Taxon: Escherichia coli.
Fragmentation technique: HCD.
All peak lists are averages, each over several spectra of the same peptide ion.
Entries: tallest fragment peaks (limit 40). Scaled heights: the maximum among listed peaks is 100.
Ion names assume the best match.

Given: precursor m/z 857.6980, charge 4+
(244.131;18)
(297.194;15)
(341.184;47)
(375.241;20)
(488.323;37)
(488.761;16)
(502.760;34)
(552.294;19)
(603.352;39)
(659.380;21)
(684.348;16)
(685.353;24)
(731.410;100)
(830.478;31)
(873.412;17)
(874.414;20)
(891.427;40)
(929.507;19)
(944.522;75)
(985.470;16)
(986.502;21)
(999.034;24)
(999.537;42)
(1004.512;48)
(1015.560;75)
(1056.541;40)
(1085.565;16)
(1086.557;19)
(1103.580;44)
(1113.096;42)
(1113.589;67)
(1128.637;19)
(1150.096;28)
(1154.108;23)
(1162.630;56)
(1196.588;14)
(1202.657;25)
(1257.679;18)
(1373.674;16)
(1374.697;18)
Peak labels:
375.241 → y3
488.323 → y4
603.352 → y5
731.410 → y6
830.478 → y7
944.522 → y8
1015.560 → y9
1128.637 → y10
1257.679 → y11
1113.589 → y20^2+
891.427 → b8
1004.512 → b9
502.760 → b9^2+
1103.580 → b10
552.294 → b10^2+
1202.657 → b11
986.502 → b18^2+
1154.108 → y21-H2O^2+
873.412 → b8-H2O
1085.565 → b10-H2O
1086.557 → b10-NH3
244.131 → internal DK
297.194 → internal PAK
Sequence: EADKLGYNLVVLDSQN(deam)NPAKELANVQDLTVR, probability 55%; EADKLGYNLVVLDSQNN(deam)PAKELANVQDLTVR, probability 45%
Species: Escherichia coli